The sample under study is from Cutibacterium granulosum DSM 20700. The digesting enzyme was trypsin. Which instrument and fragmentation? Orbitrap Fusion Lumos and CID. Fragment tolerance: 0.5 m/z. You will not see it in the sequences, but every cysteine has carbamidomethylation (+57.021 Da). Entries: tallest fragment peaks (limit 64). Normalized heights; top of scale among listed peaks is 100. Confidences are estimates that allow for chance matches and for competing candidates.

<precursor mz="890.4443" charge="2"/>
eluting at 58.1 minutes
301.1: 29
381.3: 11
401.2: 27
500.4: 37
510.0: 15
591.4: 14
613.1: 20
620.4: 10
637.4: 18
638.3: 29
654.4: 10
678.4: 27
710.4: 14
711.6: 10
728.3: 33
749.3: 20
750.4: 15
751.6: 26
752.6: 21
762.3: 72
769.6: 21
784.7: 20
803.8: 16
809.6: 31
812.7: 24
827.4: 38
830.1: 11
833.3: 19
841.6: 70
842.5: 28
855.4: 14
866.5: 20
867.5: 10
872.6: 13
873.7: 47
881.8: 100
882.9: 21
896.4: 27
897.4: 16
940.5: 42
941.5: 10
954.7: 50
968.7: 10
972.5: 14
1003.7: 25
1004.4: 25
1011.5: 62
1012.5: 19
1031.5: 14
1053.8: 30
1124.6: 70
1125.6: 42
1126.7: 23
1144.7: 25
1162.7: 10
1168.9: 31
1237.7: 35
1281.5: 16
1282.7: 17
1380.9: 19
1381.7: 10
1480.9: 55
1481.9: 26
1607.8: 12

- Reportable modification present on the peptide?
  Nope.

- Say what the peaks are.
  m/z 591.4: y5
m/z 678.4: y6
m/z 749.3: y7
m/z 762.3: y14²⁺
m/z 769.6: b8
m/z 812.7: y15²⁺
m/z 866.5: b9-H2O
m/z 867.5: b9-H2O iso1
m/z 881.8: precursor-H2O²⁺
m/z 896.4: y8
m/z 897.4: y8 iso1
m/z 1003.7: a10
m/z 1011.5: y9
m/z 1012.5: y9 iso1
m/z 1031.5: b10
m/z 1124.6: y10
m/z 1125.6: y10 iso1
m/z 1237.7: y11

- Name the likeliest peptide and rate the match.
  - VGTPSTIIDFASTEEGR (prob. 99%)